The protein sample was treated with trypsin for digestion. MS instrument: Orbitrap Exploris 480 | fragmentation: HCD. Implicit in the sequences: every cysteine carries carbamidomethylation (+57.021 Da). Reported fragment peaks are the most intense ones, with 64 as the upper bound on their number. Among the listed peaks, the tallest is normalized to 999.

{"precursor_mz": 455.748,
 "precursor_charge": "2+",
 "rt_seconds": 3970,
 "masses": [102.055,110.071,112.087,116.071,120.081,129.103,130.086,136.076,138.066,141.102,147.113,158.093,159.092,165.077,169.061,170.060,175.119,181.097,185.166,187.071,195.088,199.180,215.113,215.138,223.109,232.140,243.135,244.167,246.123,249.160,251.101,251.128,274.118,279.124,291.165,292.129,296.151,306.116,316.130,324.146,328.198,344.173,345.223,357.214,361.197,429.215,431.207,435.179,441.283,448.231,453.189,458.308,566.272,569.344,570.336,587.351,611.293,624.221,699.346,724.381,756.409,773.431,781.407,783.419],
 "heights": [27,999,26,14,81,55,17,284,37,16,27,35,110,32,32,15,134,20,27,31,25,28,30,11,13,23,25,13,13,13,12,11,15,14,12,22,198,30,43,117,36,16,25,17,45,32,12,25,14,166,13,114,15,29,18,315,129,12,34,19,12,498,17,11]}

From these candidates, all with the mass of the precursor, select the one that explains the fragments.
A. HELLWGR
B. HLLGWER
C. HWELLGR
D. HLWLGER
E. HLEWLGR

C fits best.

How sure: 0.99
Annotated peaks: 102.055 immonium E | 110.071 immonium H | 112.087 immonium R-NH3 | 158.093 y1-NH3 | 159.092 immonium W | 175.119 y1 | 215.113 y2-NH3 | 215.138 int(EL-CO) | 232.140 y2 | 243.135 int(EL) | 296.151 a2 | 316.130 int(WE) | 324.146 b2 | 328.198 y3-NH3 | 345.223 y3 | 429.215 int(WEL) | 435.179 b3-H2O | 441.283 y4-NH3 | 453.189 b3 | 458.308 y4 | 566.272 b4 | 569.344 y5-H2O | 587.351 y5 | 756.409 y6-NH3 | 773.431 y6